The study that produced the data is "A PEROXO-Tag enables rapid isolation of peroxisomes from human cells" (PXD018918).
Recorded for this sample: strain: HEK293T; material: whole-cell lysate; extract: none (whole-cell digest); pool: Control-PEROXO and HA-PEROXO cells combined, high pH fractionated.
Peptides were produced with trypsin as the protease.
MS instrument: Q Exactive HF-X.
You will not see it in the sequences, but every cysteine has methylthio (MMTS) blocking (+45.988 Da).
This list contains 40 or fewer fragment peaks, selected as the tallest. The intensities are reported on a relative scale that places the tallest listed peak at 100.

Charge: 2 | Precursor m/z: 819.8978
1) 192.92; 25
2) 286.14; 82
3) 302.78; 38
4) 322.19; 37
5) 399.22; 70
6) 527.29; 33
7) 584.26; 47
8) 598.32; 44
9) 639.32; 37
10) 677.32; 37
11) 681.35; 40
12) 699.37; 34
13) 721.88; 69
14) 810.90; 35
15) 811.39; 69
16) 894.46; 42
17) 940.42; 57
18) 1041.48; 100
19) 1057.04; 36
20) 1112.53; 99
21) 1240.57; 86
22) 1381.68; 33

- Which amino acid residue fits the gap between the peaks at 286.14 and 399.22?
  Measured gap 113.08 versus residue mass 113.08: a match to leucine or isoleucine (L/I).

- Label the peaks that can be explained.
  {"286.14": "b3", "322.19": "y2", "399.22": "b4", "584.26": "y4", "598.32": "b6", "677.32": "y12(2+)", "681.35": "b7-18", "699.37": "b7", "810.90": "p-18(2+)", "811.39": "p-17(2+)", "940.42": "y8", "1041.48": "y9", "1112.53": "y10", "1240.57": "y11"}

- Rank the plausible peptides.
  ADVIQATGDAICIFR (prob. 90%)

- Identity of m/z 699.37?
  The peak at m/z 699.37 is the ion b7, which here means the first 7 residues (ADVIQAT), charge 1+.

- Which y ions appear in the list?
  y2, y4, y8, y9, y10, y11 and y12.

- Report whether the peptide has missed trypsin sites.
  Zero missed sites.